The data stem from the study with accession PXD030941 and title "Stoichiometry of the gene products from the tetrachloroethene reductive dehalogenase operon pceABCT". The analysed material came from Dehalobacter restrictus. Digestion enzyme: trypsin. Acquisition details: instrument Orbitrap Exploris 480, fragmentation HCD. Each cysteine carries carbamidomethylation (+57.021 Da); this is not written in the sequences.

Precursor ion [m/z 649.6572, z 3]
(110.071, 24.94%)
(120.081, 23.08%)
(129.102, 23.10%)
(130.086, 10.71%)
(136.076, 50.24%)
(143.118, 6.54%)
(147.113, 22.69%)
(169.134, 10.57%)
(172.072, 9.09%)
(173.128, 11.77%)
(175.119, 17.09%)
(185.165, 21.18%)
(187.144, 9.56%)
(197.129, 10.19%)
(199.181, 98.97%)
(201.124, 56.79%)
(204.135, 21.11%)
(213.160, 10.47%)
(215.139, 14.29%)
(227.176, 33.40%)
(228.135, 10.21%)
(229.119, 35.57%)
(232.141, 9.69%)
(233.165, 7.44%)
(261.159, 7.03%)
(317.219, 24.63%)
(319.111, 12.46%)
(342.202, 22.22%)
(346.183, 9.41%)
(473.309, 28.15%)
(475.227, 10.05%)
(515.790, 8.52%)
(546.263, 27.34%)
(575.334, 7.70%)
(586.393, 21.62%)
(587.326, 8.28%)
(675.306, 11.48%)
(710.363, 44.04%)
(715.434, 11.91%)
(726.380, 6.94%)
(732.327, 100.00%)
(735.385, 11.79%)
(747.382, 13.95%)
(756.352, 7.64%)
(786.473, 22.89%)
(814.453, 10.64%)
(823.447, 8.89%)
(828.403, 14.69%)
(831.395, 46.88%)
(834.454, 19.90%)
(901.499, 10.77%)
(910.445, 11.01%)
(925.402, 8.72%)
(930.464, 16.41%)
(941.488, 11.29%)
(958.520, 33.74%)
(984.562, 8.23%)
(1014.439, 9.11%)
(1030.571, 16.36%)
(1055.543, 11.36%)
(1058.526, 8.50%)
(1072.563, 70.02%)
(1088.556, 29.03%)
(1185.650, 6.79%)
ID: DILVNNGYQVVGEAENGR (0.99)
Formula: C82H131N25O30; Precursor mass error: +0.2 ppm; Cleavages seen: 13 of 17; From protein: Stage 0 sporulation protein A homolog (GQ588_11590, A0A857DIX4); Measured neutral mass: 1945.950 Da; Order not fixed by the main ion series: D1-I2, V4-G7
Fragment annotation: 732.327 (y7), 201.124 (a2), 136.076 (immonium Y), 831.395 (y8), 229.119 (b2), 546.263 (y5), 342.202 (b3), 175.119 (y1), 930.464 (y9), 675.306 (y6), 475.227 (y4), 232.141 (y2), 346.183 (y3), 1058.526 (y10), 726.380 (b7)